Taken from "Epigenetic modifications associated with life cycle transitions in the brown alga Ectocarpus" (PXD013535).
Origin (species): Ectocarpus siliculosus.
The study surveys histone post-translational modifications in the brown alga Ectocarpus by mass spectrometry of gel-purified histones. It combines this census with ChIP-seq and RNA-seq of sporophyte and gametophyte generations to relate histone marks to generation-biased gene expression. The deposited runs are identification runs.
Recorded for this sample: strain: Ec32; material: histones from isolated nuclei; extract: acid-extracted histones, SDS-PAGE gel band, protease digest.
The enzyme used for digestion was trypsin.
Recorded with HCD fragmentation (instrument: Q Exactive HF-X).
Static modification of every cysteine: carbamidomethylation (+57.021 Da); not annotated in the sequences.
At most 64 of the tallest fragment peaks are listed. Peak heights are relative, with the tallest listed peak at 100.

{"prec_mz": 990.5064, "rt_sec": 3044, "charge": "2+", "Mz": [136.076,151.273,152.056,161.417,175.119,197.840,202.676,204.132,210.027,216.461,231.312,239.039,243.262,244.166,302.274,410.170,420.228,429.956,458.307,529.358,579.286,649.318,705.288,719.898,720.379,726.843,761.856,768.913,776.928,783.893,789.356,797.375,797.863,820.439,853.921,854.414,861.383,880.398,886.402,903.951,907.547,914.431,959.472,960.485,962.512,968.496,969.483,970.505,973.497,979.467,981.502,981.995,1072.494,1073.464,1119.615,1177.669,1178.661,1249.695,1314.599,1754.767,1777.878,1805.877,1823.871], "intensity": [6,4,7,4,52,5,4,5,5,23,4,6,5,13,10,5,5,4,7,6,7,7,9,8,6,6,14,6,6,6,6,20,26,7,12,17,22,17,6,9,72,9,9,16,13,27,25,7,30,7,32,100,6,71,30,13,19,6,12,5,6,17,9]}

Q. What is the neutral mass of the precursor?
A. 1978.998 Da = 2 × (m/z − 1.00728).

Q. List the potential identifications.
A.
1. [Gln->pyro-Glu]-QTGGTNYRPDLQHAALVR (99%)

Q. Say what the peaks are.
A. [(175.119, "y1"), (458.307, "y4"), (907.547, "y8"), (1119.615, "y10"), (719.898, "y12++"), (776.928, "y13++"), (705.288, "b7"), (861.383, "b8"), (1073.464, "b10"), (1314.599, "b12"), (761.856, "b14++"), (797.375, "b15++"), (853.921, "b16++"), (1805.877, "b17"), (410.170, "b5-H2O"), (981.502, "precursor-H2O++"), (981.995, "precursor-NH3++"), (136.076, "Imm-Y")]

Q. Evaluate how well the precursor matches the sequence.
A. Theory gives m/z 990.5059; the error is then +0.5 ppm.